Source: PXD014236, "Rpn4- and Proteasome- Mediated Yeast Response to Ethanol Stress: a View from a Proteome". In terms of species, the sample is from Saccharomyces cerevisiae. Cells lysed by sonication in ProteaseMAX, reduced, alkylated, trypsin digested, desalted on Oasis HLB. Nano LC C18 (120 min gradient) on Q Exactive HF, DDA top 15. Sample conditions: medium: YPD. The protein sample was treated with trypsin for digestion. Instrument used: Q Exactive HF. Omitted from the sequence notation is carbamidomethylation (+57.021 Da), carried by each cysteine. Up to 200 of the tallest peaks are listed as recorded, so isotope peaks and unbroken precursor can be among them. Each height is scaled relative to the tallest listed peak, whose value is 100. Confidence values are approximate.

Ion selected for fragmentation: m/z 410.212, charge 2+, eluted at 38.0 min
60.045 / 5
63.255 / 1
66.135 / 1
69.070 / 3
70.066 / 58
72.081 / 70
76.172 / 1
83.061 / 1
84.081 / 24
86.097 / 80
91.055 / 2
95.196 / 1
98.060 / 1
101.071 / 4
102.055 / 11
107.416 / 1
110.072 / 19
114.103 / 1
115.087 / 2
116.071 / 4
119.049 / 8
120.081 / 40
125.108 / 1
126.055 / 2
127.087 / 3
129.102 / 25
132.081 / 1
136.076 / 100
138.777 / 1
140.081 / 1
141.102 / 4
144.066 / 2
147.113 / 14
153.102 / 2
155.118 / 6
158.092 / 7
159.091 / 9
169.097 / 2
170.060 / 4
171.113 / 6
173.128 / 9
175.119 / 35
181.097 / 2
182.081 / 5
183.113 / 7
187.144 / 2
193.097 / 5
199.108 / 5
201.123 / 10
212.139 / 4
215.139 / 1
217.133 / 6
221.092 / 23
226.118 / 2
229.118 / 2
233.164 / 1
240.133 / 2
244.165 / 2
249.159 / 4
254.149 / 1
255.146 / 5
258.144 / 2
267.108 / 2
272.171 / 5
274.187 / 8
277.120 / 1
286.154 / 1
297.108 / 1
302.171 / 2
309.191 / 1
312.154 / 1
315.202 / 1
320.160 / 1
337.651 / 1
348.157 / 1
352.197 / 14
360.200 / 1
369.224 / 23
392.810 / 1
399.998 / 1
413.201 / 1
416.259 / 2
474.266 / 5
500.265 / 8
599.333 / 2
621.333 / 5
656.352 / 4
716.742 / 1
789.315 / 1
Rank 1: YGVMPPR
Probability correct: 99%
Mods: none
Formula: C37H58N10O9S
Calculated monoisotopic mass: 818.4109 Da
Share of listed intensity explained: 47%
Bonds covered: 6 of 6
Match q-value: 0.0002
Protein match: Polyadenylate-binding protein, cytoplasmic and nuclear (PAB1, P04147)
Taxon: Saccharomyces cerevisiae
Measured neutral mass: 818.409 Da
Order not shown by the fragments: none
Ion assignments: y1 (175.119) | y2 (272.171) | y3 (369.224) | y4 (500.265) | y5 (599.333) | y6 (656.352) | b2 (221.092) | b3 (320.160) | y1-17 (158.092) | y2-17 (255.146) | y3-17 (352.197) | a2 (193.097) | imm. P (70.066) | imm. V (72.081) | imm. Y (136.076)